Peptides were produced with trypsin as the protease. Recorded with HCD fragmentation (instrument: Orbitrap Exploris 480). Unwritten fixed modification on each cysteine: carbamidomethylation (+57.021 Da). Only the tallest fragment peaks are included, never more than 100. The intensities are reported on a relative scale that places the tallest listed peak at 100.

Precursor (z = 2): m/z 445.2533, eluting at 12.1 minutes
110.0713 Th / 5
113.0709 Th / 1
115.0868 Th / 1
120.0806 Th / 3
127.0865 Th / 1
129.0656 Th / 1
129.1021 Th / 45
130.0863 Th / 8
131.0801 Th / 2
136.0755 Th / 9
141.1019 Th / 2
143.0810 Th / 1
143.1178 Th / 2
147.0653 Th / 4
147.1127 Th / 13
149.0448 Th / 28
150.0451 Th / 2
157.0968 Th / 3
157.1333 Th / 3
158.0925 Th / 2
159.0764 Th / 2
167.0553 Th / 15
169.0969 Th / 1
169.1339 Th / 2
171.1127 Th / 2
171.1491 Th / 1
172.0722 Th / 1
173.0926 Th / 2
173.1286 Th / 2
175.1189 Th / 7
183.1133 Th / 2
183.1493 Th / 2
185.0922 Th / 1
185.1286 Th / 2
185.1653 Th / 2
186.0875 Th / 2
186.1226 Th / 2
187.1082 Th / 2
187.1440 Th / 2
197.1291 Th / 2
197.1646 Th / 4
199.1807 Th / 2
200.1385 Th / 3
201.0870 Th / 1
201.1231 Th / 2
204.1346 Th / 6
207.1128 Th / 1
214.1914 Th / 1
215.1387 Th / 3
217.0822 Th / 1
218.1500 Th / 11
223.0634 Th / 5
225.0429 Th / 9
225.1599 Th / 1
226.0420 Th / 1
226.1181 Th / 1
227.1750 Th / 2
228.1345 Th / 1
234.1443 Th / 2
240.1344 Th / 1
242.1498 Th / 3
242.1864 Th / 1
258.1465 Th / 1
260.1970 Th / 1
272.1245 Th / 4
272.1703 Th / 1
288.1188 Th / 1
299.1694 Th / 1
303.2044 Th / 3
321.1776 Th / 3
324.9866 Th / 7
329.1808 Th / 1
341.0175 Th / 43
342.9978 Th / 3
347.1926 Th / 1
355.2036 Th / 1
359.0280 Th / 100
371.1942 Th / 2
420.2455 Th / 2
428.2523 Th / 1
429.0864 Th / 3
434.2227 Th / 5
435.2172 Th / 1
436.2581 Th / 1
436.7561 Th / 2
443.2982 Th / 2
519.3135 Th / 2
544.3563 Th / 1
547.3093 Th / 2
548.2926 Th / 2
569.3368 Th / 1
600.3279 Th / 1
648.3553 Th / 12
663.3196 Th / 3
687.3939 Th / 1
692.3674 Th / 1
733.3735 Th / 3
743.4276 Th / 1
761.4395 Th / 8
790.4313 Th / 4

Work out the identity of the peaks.
a2 at 129.1021, y1-NH3 at 130.0863, y1 at 147.1127, b2 at 157.0968, y2 at 234.1443, b3 at 272.1245, y3 at 321.1776, b4 at 371.1942, y4 at 420.2455, y5 at 519.3135, y8 at 790.4313

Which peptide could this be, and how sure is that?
{"VGDVVVSSK": "firm"}